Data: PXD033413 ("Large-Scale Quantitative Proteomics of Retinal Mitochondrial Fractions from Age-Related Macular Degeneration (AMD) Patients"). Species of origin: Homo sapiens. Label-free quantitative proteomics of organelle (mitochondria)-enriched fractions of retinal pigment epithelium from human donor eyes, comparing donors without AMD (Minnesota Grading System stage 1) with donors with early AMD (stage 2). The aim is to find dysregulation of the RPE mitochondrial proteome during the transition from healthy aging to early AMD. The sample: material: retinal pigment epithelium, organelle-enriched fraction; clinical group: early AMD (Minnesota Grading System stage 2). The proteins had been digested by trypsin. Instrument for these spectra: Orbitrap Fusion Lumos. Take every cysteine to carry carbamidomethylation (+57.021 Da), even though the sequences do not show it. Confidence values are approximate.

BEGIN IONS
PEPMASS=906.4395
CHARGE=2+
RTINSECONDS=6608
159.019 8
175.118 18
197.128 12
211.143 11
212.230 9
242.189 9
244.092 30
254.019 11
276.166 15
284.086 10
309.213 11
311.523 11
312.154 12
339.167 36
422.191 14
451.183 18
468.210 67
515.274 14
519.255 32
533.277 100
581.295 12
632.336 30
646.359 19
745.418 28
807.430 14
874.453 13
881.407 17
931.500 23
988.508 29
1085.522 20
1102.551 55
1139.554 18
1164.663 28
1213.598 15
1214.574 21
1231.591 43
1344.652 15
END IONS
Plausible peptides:
#1 [Gln->pyro-Glu]-QINELENGGEILNETR | almost certain, 99%
Mods: cyclisation to pyroglutamate on the N-terminus | Matched intensity: 63% | Bond coverage: 12 of 15 | From protein: Glutamyl-tRNA(Gln) amidotransferase subunit B, mitochondrial (GATB, O75879) | Position in protein: 299-314 | Order not shown by the fragments: Q1-N3, N13-E14
Labelled peaks: 175.118 [y1], 276.166 [y2], 519.255 [y4], 632.336 [y5], 745.418 [y6], 874.453 [y7], 931.500 [y8], 988.508 [y9], 1102.551 [y10], 1231.591 [y11], 339.167 [b3], 468.210 [b4], 581.295 [b5], 881.407 [b8], 1085.522 [y10-NH3], 1213.598 [y11-H2O], 1214.574 [y11-NH3], 451.183 [b4-NH3], 197.128 [a2], 244.092 [NE internal]